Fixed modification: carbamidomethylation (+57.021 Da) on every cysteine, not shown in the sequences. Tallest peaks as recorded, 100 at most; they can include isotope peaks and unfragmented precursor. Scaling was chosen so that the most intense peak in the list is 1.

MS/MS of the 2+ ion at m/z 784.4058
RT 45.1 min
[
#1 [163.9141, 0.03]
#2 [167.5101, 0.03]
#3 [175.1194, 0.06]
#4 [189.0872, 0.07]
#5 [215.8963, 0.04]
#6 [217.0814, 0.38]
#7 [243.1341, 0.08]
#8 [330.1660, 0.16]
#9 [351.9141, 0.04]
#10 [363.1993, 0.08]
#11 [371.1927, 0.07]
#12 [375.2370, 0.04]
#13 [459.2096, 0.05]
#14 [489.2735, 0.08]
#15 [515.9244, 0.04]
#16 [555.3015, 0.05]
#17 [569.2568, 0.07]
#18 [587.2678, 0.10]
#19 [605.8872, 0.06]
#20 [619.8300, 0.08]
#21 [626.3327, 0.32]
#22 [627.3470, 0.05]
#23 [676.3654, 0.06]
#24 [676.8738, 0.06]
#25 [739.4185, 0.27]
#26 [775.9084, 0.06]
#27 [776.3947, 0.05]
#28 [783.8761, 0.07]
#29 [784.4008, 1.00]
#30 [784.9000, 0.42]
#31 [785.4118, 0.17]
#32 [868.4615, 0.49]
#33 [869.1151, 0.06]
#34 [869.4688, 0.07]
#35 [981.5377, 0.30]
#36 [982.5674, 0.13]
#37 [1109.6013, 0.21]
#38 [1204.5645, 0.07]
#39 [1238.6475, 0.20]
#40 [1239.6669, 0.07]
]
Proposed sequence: SELEQIELHNSIR
ID confidence: 99%
Not ruled out: none
Mods: none
Elemental formula: C66H110N20O24
Precursor error: -2.0 ppm
Share of listed intensity explained: 82%
Protein match: Translation machinery-associated protein 16 (TMA16, Q96EY4)
Organism: Homo sapiens
Explained peaks:
y1 175.1194
y3 375.2370
y4 489.2735
y5 626.3327
y6 739.4185
y7 868.4615
y8 981.5377
y9 1109.6013
y9^2+ 555.3015
y10 1238.6475
y10^2+ 619.8300
y11^2+ 676.3654
b2 217.0814
b3 330.1660
b4 459.2096
b5 587.2678
b5-H2O 569.2568
a2 189.0872
precursor-NH3^2+ 775.9084
precursor^2+ 784.4008
int. EL 243.1341
int. LEQ 371.1927
precursor^2+ isotope 784.9000
y7 isotope 869.4688

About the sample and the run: The sample is from Homo sapiens. Fragmentation mode: HCD.